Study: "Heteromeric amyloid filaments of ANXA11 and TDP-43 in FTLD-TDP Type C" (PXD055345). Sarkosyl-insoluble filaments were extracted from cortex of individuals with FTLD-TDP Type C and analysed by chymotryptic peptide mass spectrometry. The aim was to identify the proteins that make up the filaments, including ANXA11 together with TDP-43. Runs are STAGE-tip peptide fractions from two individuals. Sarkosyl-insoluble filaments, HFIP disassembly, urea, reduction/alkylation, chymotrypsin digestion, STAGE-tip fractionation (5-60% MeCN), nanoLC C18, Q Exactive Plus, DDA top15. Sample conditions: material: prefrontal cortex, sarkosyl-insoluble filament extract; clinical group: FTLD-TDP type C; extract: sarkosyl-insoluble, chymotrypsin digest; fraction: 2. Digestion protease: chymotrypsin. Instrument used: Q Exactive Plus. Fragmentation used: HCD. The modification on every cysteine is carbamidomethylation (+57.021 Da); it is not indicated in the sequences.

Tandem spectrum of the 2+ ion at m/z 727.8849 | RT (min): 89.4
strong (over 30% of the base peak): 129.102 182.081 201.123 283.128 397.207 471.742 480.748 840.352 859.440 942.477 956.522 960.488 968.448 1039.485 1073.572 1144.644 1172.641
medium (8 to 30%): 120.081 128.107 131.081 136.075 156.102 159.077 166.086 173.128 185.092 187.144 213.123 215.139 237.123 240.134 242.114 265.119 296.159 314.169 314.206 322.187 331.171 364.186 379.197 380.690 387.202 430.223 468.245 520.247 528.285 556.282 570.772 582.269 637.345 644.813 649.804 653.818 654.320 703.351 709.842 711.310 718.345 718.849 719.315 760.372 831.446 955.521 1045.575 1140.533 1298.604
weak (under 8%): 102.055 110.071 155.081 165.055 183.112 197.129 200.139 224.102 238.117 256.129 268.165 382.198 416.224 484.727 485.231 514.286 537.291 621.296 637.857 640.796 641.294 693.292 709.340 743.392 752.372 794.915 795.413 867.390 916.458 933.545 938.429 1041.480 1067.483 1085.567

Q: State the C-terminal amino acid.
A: Tyrosine, symbol Y.

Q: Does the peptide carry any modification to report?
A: Negative.

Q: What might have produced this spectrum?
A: RSSPQFGVTLVTY - almost certain

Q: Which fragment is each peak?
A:
182.081	y1
283.128	y2
382.198	y3
331.171	b3
556.282	b5
703.351	b6
760.372	b7
380.690	b7^2
859.440	b8
430.223	b8^2
960.488	b9
480.748	b9^2
1073.572	b10
537.291	b10^2
1172.641	b11
637.345	b12^2
265.119	y2-18
364.186	y3-18
942.477	b9-18
471.742	b9-18^2
528.285	b10-18^2
831.446	a8
1045.575	a10
1144.644	a11
173.128	internal VT-28
183.112	internal VT-18
185.092	internal SP
187.144	internal TL-28
197.129	internal TL-18
201.123	internal VT
215.139	internal TL
314.206	internal VTL
120.081	Imm-F
136.075	Imm-Y

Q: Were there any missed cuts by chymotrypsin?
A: Cleavage was missed after F6 and L10, for a total of 2.

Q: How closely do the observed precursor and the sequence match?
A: The calculated m/z equals 727.8855; accordingly, the error equals -0.9 ppm.